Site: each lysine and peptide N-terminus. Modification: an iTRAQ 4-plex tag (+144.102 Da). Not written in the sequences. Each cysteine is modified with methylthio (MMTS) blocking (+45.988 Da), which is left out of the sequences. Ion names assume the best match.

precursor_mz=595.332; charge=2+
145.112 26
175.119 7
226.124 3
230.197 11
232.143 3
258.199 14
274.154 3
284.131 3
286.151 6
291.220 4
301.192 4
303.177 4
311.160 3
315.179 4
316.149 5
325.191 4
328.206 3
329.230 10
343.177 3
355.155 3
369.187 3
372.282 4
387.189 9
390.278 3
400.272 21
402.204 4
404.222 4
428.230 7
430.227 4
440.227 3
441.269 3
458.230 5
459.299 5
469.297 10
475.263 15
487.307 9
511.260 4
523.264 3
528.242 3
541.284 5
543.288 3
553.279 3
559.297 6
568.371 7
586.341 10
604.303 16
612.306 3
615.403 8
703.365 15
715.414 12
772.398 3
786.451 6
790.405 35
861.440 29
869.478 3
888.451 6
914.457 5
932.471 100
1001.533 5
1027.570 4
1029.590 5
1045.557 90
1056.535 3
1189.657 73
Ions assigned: 175.12 = y1 | 232.14 = y2 | 303.18 = y3 | 404.22 = y4 | 475.26 = y5 | 604.30 = y6 | 703.37 = y7 | 790.41 = y8 | 861.44 = y9 | 932.47 = y10 | 329.23 = b2 | 400.27 = b3 | 487.31 = b4 | 715.41 = b6 | 786.45 = b7 | 286.15 = y3-NH3 | 458.23 = y5-NH3 | 772.40 = y8-H2O | 387.19 = y8-NH3++ | 914.46 = y10-H2O | 469.30 = b4-H2O | 869.48 = b8-H2O | 230.20 = a1 | 586.34 = p-H2O++ | 1189.66 = p | 316.15 = SVE internal
Putative peptide: IAASVEATAGR (high)
PTMs: only the fixed ones
Chemical formula: C47[13C]3H88N15[15N]O17
Backbone bonds with an ion: 10 of 10
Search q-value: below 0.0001
Protein match: Small ribosomal subunit protein uS4 (rpsD, B5EM98)
Organism: Acidithiobacillus ferrooxidans
Precursor neutral mass: 1188.649 Da

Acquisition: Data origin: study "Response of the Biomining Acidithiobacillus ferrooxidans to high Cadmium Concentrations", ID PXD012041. The material is from Acidithiobacillus ferrooxidans ATCC 53993. Experimental condition: strain: ATCC 53993; material: cells; itraq mix: control (114), adapted to 100 mM CdSO4 (115), 60 min shock in 75 mM CdSO4 (116). Digestion protease: trypsin. The experiment used TripleTOF 5600 as its mass spectrometer.